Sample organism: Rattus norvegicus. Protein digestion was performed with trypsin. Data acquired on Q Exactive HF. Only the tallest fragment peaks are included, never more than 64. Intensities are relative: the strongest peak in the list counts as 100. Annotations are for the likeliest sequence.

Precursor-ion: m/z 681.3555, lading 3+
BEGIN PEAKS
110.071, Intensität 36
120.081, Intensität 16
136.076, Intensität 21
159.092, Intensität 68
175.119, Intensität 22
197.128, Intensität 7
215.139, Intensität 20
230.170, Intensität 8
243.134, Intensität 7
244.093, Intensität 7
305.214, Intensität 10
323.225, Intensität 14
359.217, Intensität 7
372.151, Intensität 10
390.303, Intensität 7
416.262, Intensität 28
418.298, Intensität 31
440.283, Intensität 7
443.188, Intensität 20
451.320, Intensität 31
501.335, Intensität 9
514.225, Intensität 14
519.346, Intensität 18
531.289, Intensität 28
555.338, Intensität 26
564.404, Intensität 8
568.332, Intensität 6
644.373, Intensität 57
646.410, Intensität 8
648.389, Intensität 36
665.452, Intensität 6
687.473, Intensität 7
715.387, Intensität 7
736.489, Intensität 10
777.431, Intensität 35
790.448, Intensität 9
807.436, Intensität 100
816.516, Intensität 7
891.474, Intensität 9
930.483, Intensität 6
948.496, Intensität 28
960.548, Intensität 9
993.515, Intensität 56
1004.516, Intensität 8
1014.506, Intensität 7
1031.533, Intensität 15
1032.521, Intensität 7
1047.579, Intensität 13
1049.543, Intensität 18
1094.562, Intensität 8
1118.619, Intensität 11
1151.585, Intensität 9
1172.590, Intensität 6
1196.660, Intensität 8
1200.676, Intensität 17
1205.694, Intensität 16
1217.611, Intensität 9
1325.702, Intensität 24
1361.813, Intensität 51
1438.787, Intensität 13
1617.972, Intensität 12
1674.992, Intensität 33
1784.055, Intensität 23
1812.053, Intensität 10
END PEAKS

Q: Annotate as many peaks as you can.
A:
136.076 → Y immonium
159.092 → W immonium
175.119 → y1
244.093 → internal EN
305.214 → cleaved tag
390.303 → a1
416.262 → y3
418.298 → b1
501.335 → b2-18
519.346 → b2
531.289 → y4
644.373 → y5
648.389 → b3
777.431 → b4
807.436 → y6
891.474 → b5
930.483 → b6-18
948.496 → b6
993.515 → y7
1031.533 → b7-18
1032.521 → b7-17
1049.543 → b7
1094.562 → y8
1151.585 → y9
1217.611 → b8-18

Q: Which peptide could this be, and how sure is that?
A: (tmtpro)-LTEENGTWYLDQIR
ID confidence: 99%
Other candidates: n/a